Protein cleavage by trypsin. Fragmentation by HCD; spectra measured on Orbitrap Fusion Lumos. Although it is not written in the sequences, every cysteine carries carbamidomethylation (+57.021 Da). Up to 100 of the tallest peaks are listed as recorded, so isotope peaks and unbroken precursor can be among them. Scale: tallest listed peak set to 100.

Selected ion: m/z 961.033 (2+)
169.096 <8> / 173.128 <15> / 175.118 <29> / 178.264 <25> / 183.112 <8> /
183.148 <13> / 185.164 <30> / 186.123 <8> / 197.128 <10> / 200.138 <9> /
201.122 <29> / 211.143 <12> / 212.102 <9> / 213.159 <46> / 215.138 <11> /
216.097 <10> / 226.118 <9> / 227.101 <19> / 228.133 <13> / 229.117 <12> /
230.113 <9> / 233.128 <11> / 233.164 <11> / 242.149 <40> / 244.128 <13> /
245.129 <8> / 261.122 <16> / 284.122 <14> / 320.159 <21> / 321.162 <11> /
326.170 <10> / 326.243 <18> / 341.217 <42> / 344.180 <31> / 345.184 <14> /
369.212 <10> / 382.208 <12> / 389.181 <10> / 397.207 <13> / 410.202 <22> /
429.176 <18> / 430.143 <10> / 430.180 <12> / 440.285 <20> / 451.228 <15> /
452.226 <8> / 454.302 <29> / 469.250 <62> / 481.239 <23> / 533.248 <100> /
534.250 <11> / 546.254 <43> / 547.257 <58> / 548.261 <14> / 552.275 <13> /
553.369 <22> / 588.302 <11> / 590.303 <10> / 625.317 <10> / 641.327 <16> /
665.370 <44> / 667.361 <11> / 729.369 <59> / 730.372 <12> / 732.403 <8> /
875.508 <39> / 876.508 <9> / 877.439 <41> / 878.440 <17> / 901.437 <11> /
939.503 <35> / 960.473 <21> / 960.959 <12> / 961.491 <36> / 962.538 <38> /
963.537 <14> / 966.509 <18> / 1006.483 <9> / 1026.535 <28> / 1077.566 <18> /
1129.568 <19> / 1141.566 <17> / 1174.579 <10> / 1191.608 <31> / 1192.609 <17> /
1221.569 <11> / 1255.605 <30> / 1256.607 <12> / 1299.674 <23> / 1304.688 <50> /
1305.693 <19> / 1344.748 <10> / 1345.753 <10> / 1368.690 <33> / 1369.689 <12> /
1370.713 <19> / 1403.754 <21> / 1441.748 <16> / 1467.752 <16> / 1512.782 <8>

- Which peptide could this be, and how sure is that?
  {"LVLQVLNDSPLPVPNM[Oxidation]R": 0.99}

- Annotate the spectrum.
  175.118 = y(1), 185.164 = a(2), 213.159 = b(2), 326.243 = b(3), 341.217 = internal-VLQ, 440.285 = internal-VLQV, 454.302 = b(4), 469.250 = y(4)-CH4SO, 533.248 = y(4), 534.250 = y(4) M+1, 553.369 = b(5), 665.370 = y(6)-CH4SO, 729.369 = y(6), 730.372 = y(6) M+1, 875.508 = y(8)-CH4SO, 876.508 = y(8)-CH4SO M+1, 939.503 = y(8), 962.538 = y(9)-CH4SO, 963.537 = y(9)-CH4SO M+1, 1026.535 = y(9), 1077.566 = y(10)-CH4SO, 1141.566 = y(10), 1191.608 = y(11)-CH4SO, 1192.609 = y(11)-CH4SO M+1, 1255.605 = y(11), 1256.607 = y(11) M+1, 1304.688 = y(12)-CH4SO, 1305.693 = y(12)-CH4SO M+1, 1368.690 = y(12), 1369.689 = y(12) M+1, 1403.754 = y(13)-CH4SO, 1467.752 = y(13)